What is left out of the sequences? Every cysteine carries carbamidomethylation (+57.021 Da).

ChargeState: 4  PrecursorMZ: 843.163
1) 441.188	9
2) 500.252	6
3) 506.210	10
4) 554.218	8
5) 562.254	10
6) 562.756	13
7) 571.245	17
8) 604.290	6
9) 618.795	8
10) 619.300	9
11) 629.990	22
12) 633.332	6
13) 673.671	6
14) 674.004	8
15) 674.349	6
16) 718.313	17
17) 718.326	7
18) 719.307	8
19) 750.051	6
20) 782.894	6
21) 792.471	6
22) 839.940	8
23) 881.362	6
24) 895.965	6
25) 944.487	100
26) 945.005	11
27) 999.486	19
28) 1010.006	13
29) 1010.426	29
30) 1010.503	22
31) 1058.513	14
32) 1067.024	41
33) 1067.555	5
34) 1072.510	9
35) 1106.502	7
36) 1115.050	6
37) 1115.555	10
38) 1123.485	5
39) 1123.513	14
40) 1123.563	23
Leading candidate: EQQNAFYEILNMPNLN(+0.98)EEQRNGFIQSLK as its M+1 isotope, 0.50 / EQQNAFYEILNMPNLNEEQ(+0.98)RNGFIQSLK as its M+1 isotope, 0.15 / something else, 0.35
Labelled peaks for the first candidate: y7 at 792.471 | y15++ at 895.965 | y16++ at 944.487 | y16+++ at 629.990 | y17++ at 1010.006 | y17+++ at 673.671 | y18++ at 1067.024 | y19++ at 1123.563 | b5 at 571.245 | b6 at 718.313 | b7 at 881.362 | b8 at 1010.426 | b9 at 1123.513 | y18-NH3++ at 1058.513 | y19-NH3++ at 1115.050 | b5-NH3 at 554.218 | y17+++ iso1 at 674.004 | y17++ iso1 at 1010.503 | y19-NH3++ iso1 at 1115.555

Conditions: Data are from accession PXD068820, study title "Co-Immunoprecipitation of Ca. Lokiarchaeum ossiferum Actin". The material is from Candidatus Lokiarchaeum ossiferum. Sample conditions: material: formaldehyde-crosslinked cell lysate; treatment: anti-Lokiactin antibody pull-down; extract: immunoprecipitation, on-bead digest. Digestion of the proteins employed trypsin. Measured on timsTOF HT.